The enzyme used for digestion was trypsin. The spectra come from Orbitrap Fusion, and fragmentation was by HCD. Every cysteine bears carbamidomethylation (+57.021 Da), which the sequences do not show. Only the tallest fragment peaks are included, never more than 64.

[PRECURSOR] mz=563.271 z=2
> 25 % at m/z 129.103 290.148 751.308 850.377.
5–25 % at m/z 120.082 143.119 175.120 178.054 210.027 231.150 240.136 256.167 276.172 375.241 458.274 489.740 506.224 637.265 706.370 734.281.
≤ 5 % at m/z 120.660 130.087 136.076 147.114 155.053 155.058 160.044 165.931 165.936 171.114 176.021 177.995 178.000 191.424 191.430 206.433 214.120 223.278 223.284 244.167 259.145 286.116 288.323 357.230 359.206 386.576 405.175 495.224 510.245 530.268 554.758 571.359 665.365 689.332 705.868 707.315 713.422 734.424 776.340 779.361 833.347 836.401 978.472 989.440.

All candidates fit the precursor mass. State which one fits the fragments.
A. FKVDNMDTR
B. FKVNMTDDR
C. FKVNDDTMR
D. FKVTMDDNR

(B)
Match counts for b and y ions: 7 for A, 12 for B, 8 for C and 7 for D.

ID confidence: almost certain
Explained peaks: 850.38 (y(7)), 751.31 (y(6)), 290.15 (y(2)), 276.17 (b(2)), 175.12 (y(1)), 489.74 (y(8)^2), 375.24 (b(3)), 637.27 (y(5)), 120.08 (imm(F)), 506.22 (y(4)), 734.28 (y(6)-NH3), 357.23 (b(3)-H2O), 836.40 (b(7)), 978.47 (y(8)), 833.35 (y(7)-NH3), 259.15 (b(2)-NH3), 554.76 (precursor-NH3^2), 405.18 (y(3)), 214.12 (internal VN)